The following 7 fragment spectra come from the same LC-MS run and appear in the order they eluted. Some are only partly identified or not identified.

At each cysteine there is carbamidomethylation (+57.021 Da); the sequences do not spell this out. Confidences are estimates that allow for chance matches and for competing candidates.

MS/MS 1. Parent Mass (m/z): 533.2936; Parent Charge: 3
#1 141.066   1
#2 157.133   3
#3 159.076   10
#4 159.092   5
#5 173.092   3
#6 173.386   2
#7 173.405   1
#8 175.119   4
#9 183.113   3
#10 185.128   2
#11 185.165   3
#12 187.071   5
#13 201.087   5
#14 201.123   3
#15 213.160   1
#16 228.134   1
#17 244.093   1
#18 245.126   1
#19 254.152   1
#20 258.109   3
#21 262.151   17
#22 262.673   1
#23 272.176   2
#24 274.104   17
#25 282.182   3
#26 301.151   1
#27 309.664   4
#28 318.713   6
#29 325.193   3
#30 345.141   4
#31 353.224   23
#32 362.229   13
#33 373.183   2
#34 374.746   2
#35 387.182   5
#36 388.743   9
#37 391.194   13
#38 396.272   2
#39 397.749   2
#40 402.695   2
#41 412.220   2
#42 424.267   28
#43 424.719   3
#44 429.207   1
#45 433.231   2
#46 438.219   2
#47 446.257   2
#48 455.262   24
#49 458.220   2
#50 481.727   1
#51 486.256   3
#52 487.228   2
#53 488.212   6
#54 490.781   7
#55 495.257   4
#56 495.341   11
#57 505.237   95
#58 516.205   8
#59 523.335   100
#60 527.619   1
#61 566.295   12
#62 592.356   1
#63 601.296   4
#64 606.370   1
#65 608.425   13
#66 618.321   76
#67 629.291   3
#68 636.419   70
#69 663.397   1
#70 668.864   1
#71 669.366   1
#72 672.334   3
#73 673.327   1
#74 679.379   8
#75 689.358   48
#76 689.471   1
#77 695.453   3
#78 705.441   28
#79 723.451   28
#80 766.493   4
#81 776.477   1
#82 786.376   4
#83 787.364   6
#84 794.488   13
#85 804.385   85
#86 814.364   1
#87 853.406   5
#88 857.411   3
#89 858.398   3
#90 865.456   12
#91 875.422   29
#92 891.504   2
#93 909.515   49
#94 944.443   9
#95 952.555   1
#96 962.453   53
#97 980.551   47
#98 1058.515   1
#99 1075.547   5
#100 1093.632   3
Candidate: RPAVVISADALNESR - 99%
Theoretical neutral mass: 1596.8584 Da
Precursor error: +0.4 ppm
Peak assignments: 141.07 = internal SA-H2O, 157.13 = internal AL-CO, 159.08 = internal SA, 175.12 = y1, 183.11 = internal IS-H2O, 185.13 = internal AL, 185.17 = internal VI-CO, 187.07 = internal AD, 201.12 = internal IS, 213.16 = internal VI, 228.13 = internal LN, 244.09 = internal NE, 245.13 = y2-NH3, 258.11 = internal ADA, 262.15 = y2, 274.10 = internal SAD, 301.15 = y5-NH3²⁺, 309.66 = y5²⁺, 318.71 = b6²⁺, 345.14 = internal SADA, 353.22 = b7-H2O²⁺, 362.23 = b7²⁺, 373.18 = y3-H2O, 388.74 = b8-H2O²⁺, 391.19 = y3, 396.27 = a4, 397.75 = b8²⁺, 402.70 = y7²⁺, 424.27 = b4, 429.21 = y8-H2O²⁺, 438.22 = y8²⁺, 446.26 = b9-H2O²⁺, 455.26 = b9²⁺, 481.73 = y9²⁺, 487.23 = y4-H2O, 488.21 = y4-NH3, 490.78 = b10²⁺, 495.34 = a5, 505.24 = y4, 523.34 = b5, 527.62 = precursor-NH3³⁺, 601.30 = y5-NH3, 608.43 = a6, 618.32 = y5, 636.42 = b6, 668.86 = b13²⁺, 669.37 = b13²⁺ iso1, 672.33 = y6-NH3, 689.36 = y6, 695.45 = a7, 705.44 = b7-H2O, 723.45 = b7, 766.49 = a8, 776.48 = b8-H2O, 786.38 = y7-H2O, 787.36 = y7-NH3, 794.49 = b8, 804.39 = y7, 857.41 = y8-H2O, 858.40 = y8-NH3, 875.42 = y8, 891.50 = b9-H2O, 909.52 = b9, 944.44 = y9-H2O, 952.56 = a10, 962.45 = y9, 980.55 = b10, 1058.52 = y10-NH3, 1075.55 = y10, 1093.63 = b11

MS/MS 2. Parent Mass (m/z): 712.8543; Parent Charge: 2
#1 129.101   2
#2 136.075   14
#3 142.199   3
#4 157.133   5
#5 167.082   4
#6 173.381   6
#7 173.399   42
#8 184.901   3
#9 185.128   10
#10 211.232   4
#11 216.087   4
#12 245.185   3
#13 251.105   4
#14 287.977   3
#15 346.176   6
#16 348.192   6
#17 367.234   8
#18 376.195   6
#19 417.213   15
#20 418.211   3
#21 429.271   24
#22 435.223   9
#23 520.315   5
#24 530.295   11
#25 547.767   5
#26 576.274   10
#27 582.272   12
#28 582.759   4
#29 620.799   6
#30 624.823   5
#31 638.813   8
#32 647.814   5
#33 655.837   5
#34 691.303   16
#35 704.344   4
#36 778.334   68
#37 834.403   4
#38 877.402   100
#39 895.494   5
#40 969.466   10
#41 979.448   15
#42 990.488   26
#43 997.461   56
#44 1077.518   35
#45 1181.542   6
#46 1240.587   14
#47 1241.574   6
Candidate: LAYSIVSDAEGGSR - 99%
Theoretical neutral mass: 1423.6943 Da
Precursor error: -0.2 ppm
Peak assignments: 136.08 = imm. Y, 157.13 = a2, 185.13 = b2, 251.11 = internal YS, 348.19 = b3, 376.20 = y4, 417.21 = b4-H2O, 435.22 = b4, 530.30 = b5-H2O, 576.27 = y6, 620.80 = y12²⁺, 691.30 = y7, 704.34 = precursor-NH3²⁺, 778.33 = y8, 877.40 = y9, 990.49 = y10, 1077.52 = y11, 1240.59 = y12

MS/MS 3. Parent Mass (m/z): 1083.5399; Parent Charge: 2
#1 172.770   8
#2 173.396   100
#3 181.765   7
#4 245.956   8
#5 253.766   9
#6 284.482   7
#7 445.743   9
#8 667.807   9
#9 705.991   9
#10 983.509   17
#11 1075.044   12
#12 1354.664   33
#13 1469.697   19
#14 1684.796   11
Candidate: EAPAISKDPVADSTDLYAFR - 60%
Peak assignments: 983.51 = y18²⁺, 1075.04 = precursor-NH3²⁺, 1354.66 = y12, 1469.70 = y13, 1684.80 = y15

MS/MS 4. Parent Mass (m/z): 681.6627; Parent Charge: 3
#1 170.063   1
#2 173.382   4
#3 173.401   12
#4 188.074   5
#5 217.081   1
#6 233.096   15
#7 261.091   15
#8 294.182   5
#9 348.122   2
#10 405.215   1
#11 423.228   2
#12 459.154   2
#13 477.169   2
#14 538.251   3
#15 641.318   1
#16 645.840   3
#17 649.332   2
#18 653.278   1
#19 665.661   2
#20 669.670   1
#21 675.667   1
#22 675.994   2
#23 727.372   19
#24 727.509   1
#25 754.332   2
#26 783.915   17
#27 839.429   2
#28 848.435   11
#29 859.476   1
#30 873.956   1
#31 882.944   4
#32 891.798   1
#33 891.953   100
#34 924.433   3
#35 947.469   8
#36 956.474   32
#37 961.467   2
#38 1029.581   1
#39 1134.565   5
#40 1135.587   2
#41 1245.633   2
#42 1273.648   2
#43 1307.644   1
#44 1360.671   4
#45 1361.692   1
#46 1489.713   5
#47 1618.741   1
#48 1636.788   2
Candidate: MESEIYRPLGLTDDEFK - 99%
Theoretical neutral mass: 2041.9667 Da
Precursor error: -0.2 ppm
Peak assignments: 217.08 = internal ES, 233.10 = a2, 261.09 = b2, 294.18 = y2, 348.12 = b3, 405.22 = y3-H2O, 423.23 = y3, 459.15 = b4-H2O, 477.17 = b4, 538.25 = y4, 645.84 = y11²⁺, 653.28 = y5, 675.67 = precursor-H2O³⁺, 675.99 = precursor-NH3³⁺, 727.37 = y12²⁺, 754.33 = y6, 783.92 = y13²⁺, 839.43 = y14-H2O²⁺, 848.44 = y14²⁺, 882.94 = y15-H2O²⁺, 891.95 = y15²⁺, 924.43 = y8, 947.47 = y16-H2O²⁺, 956.47 = y16²⁺, 1134.57 = y10, 1273.65 = y11-NH3

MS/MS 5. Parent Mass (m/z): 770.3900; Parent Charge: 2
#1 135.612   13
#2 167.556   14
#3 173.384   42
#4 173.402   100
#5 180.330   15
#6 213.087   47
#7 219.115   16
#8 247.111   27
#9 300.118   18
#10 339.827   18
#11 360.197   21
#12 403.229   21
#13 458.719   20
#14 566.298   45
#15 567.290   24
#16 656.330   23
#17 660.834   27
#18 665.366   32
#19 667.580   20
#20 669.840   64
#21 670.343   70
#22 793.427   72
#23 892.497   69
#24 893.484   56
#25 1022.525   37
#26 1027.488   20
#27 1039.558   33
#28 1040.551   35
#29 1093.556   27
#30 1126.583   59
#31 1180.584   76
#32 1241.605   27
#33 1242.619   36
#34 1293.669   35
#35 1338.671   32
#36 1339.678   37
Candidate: M(ox)VLSAEIEALYER - 90%
Theoretical neutral mass: 1538.7650 Da
Precursor error: +0.3 ppm
Peak assignments: 219.12 = a2, 247.11 = b2, 360.20 = b3, 893.48 = y7, 1022.53 = y8, 1093.56 = y9, 1180.58 = y10, 1293.67 = y11

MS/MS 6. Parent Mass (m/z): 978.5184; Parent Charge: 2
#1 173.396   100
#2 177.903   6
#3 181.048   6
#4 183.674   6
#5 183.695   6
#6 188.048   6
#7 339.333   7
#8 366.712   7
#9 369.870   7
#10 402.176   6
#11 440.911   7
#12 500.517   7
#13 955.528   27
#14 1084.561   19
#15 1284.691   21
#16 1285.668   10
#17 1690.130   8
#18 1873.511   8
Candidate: ELATSGLSLEPEILGDGVR - 60%
Peak assignments: 955.53 = y9, 1084.56 = y10, 1284.69 = y12

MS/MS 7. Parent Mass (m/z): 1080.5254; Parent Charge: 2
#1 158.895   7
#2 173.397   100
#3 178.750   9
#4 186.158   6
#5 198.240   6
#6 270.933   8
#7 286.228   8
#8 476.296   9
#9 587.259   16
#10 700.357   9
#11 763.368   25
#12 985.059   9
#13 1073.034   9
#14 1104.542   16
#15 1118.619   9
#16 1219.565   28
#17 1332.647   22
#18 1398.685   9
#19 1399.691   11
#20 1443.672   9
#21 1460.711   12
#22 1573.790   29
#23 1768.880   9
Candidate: ACQQVLQLDGGDDMEVLLR - 90%
Theoretical neutral mass: 2159.0351 Da
Precursor error: +0.5 ppm
Peak assignments: 587.26 = b5, 1104.54 = y10, 1219.57 = y11, 1332.65 = y12, 1443.67 = y13-NH3, 1460.71 = y13, 1573.79 = y14

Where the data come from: organism=Ferrimicrobium acidiphilum DSM 19497. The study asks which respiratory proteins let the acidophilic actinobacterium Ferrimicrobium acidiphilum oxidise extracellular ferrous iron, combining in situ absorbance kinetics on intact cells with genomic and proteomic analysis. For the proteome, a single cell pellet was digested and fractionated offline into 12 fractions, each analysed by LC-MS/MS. The sample: run type: fraction series; strain: DSM 19497; material: cells; fraction: basic reverse phase fraction 08. The proteins had been digested by trypsin. The instrument in this experiment was Orbitrap Fusion; ions were fragmented by HCD.